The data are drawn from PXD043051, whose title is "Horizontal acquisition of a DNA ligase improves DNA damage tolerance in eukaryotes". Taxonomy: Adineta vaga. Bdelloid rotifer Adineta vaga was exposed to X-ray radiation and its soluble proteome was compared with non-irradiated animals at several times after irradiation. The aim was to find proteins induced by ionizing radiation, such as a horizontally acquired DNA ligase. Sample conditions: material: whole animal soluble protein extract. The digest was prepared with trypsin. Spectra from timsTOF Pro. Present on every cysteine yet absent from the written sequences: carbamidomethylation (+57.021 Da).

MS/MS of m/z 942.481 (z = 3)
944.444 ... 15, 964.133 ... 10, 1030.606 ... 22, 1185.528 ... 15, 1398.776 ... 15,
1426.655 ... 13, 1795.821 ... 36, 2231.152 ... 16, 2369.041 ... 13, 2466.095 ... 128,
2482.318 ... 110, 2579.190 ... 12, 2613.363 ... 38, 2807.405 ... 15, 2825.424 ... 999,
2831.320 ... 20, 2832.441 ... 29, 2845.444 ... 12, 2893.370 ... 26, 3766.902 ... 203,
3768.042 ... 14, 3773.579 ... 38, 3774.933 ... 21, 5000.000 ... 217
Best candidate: (pyro)-QCPIIHDKWEHPDGVPISAIIFGGR
Match confidence: low
Runners-up: none close
Measured neutral mass: 2824.421 Da
Peaks accounted for:
1030.606  y_10
1398.776  y_14
1795.821  b_15
2231.152  y_20
2825.424  precursor